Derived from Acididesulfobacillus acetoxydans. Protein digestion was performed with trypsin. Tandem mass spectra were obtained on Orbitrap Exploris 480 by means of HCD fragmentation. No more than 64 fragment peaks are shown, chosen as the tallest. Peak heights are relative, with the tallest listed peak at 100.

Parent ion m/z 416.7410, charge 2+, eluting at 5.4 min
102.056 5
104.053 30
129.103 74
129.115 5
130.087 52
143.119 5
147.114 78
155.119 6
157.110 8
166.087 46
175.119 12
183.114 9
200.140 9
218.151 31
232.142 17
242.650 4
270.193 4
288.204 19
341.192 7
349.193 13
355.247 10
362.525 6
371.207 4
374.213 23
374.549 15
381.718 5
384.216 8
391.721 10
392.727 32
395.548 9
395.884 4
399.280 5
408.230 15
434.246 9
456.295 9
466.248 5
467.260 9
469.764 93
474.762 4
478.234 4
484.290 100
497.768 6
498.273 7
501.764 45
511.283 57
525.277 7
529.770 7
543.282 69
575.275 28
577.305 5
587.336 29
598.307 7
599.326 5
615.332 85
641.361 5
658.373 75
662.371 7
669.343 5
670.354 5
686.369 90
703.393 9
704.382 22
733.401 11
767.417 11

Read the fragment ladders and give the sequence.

Precursor m/z 416.7410 at 2+ works out to 831.467 Da neutral mass.

Beginning at water plus a proton (19.018), read the y ions from the C-terminus:
y1 147.114: +128.096 = K
y2 218.151: +71.037 = A
y3 349.193: +131.042 = M
y4 478.234: +129.041 = E
y5 577.305: +99.071 = V
From the final y ion to the whole peptide (MH+): 255.17 = possibly R + V (order not shown)

The b series is read from the N-terminus and starts from a proton (1.007):
b(n) 355.247: +354.240 = a stretch of undetermined residues
b(n) 484.290: +129.043 = E
b(n) 615.332: +131.042 = M
b(n) 686.369: +71.037 = A
Beyond the last b ion, up to the whole peptide (MH+, less water): 128.10 = K

So far the sequence reads [255.17 Da]VEMAK, with masses in place of the unread parts.

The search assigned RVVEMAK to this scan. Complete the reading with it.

255.17 = RV (calculated 255.170)
The peptide's calculated mass is 831.464 Da.

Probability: 99%
Assignments: 147.114 -> y1, 218.151 -> y2, 349.193 -> y3, 478.234 -> y4, 577.305 -> y5, 355.247 -> b3, 484.290 -> b4, 242.650 -> b4++, 615.332 -> b5, 686.369 -> b6, 129.103 -> y1-H2O, 130.087 -> y1-NH3, 200.140 -> y2-H2O, 467.260 -> b4-NH3, 598.307 -> b5-NH3, 669.343 -> b6-NH3, 129.115 -> a1, 456.295 -> a4, 587.336 -> a5, 658.373 -> a6, 408.230 -> parent-NH3++, 102.056 -> imm. E, 104.053 -> imm. M